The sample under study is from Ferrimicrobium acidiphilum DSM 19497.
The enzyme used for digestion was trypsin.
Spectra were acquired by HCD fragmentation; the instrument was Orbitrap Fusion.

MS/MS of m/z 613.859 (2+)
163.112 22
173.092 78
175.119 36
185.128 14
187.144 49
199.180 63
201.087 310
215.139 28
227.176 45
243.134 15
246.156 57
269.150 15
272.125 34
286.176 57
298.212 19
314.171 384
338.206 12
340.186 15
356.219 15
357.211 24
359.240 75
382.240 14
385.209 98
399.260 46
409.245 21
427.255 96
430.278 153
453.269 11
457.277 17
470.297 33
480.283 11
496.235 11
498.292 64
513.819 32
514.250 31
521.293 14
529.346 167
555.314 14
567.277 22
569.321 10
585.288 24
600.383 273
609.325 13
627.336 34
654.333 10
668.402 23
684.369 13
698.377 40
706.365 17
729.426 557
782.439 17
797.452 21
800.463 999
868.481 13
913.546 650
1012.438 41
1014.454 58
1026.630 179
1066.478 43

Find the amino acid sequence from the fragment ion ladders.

The 2+ precursor at m/z 613.859 corresponds to a neutral mass of 1225.703 Da.

y ladder, read from the C-terminal end, beginning with water plus a proton (19.018):
y1 175.119: +156.101 = R
y2 246.156: +71.037 = A
y3 359.240: +113.084 = L/I
y4 430.278: +71.038 = A
y5 529.346: +99.068 = V
y6 600.383: +71.037 = A
y7 729.426: +129.043 = E
y8 800.463: +71.037 = A
y9 913.546: +113.083 = L/I
y10 1026.630: +113.084 = L/I
Spacing between the final y ion and MH+: 200.08 = perhaps A + E (order unknown)

Beginning at a proton (1.007), read the b ions from the N-terminus:
b2 201.087: +200.080 = perhaps A + E (order unknown)
b3 314.171: +113.084 = L/I
b4 427.255: +113.084 = L/I
b5 498.292: +71.037 = A
b6 627.336: +129.044 = E
b7 698.377: +71.041 = A
b9 868.481: +170.104 = perhaps A + V, or G + L/I (order unknown)
Remainder from the last b ion to MH+ minus water: 340.22 = an unresolved gap

Sequence with mass gaps: <200.080>LLAEAVALAR. Leu and Ile weigh the same, so both are written L.

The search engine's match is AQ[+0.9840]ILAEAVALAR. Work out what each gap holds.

- AQ[+0.9840]: calculated 200.080, observed 200.080
Calculated mass 1225.703 Da; observed 1225.703 Da.

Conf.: 99%
Explained peaks:
173.09: a2
175.12: y1
185.13: internal-LA
199.18: internal-IL-CO
201.09: b2
215.14: internal-Q[+0.9840]I-CO
227.18: internal-IL
243.13: internal-Q[+0.9840]I
246.16: y2
272.13: internal-AEA
286.18: a3
298.21: internal-ILA
314.17: b3
356.22: internal-Q[+0.9840]IL
359.24: y3
385.21: internal-LAEA
399.26: a4
409.25: b4-H2O
427.26: b4
430.28: y4
457.28: y9++
470.30: a5
480.28: b5-H2O
498.29: b5
513.82: y10++
529.35: y5
600.38: y6
609.33: b6-H2O
627.34: b6
698.38: b7
729.43: y7
800.46: y8
868.48: b9
913.55: y9
1026.63: y10